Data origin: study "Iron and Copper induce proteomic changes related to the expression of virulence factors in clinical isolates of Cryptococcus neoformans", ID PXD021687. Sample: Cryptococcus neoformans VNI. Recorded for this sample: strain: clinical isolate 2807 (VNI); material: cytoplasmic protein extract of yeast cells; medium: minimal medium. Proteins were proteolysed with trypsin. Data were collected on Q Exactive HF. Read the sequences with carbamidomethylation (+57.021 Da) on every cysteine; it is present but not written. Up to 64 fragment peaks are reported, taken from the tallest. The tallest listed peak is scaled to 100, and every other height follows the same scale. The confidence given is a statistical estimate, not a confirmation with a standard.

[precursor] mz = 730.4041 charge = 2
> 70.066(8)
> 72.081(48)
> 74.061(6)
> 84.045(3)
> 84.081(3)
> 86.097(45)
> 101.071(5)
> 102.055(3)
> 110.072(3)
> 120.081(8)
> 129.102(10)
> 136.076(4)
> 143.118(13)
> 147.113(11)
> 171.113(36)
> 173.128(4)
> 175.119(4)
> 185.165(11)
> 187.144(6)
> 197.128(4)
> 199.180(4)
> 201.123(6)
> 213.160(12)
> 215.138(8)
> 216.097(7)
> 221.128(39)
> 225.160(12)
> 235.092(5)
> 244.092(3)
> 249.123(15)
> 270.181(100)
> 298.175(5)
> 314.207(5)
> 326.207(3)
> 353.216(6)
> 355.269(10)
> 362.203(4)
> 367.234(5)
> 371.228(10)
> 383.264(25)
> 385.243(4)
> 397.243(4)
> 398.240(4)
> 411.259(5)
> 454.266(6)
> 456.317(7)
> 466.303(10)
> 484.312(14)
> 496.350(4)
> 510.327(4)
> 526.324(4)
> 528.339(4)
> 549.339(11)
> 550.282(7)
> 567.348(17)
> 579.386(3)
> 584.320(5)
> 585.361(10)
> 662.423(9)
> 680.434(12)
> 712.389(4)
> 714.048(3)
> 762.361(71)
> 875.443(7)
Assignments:
  147.11 y1
  362.20 y3
  550.28 y5
  762.36 y7
  875.44 y8
  171.11 b2
  270.18 b3
  383.26 b4
  484.31 b5
  585.36 b6
  129.10 y1-H2O
  466.30 b5-H2O
  567.35 b6-H2O
  680.43 b7-H2O
  143.12 a2
  355.27 a4
  456.32 a5
  185.17 internal IV-CO
  187.14 internal LT-CO
  197.13 internal LT-H2O
  213.16 internal IV
  215.14 internal LT
  216.10 internal SQ
  314.21 internal VLT
  70.07 immonium P
  72.08 immonium V
  74.06 immonium T
  84.05 immonium Q-NH3
  84.08 immonium K-NH3
  86.10 immonium L/I
  101.07 immonium Q
Proposed peptide: GIVLTTIPDSTSQK (0.99)
Modified residues: none
Formula: C63H110N16O23
Precursor error: +0.5 ppm
Intensity explained: 72%
Source protein: Vacuolar protein sorting/targeting protein 10 (CNAG_02223, J9VM96)
Position in protein: 553-566
Precursor neutral mass: 1458.794 Da